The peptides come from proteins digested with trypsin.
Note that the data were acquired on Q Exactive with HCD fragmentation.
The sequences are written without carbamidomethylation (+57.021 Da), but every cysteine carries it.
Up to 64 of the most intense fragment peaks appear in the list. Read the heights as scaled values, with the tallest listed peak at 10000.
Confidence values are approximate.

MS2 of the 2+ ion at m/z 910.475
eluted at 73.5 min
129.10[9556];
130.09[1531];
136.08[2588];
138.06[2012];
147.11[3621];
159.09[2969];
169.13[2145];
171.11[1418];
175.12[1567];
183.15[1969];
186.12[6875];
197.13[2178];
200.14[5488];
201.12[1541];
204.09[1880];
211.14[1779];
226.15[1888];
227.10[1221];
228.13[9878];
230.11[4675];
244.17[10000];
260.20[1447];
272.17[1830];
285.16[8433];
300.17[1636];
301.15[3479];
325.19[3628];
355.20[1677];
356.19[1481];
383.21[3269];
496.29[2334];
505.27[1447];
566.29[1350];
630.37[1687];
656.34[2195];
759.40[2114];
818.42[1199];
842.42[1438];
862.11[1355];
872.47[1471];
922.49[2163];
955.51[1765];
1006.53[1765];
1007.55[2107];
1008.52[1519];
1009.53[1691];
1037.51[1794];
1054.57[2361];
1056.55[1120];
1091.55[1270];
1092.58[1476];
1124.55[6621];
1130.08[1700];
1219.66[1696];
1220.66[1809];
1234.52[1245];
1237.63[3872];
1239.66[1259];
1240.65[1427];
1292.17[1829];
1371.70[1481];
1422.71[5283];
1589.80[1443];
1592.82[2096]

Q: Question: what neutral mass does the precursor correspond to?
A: Using (m/z − 1.00728) × 2, the mass is 1818.935 Da.

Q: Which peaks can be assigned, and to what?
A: y1 (147.11) | y2 (260.20) | y7 (922.49) | y8 (1037.51) | y9 (1124.55) | y10 (1237.63) | y12 (1422.71) | y14 (1592.82) | b2 (228.13) | b3 (285.16) | y1-H2O (129.10) | y1-NH3 (130.09) | y13-H2O 2+ (759.40) | b6-NH3 (566.29) | a2 (200.14) | internal GLGQ (356.19) | imm Y (136.08)

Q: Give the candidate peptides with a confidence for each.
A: NLGLGQLSDYEQELLK (very strong, 99%)

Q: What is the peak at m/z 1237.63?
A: m/z 1237.63, ion y10, the last 10 residues (LSDYEQELLK), charge 1+.

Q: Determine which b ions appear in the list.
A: b2 and b3.

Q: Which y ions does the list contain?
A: y1, y2, y7, y8, y9, y10, y12 and y14.

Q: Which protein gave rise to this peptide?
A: Malate dehydrogenase, mitochondrial (PSYICH_LOCUS1346, A0A9P0CJV0), residues 301 to 316.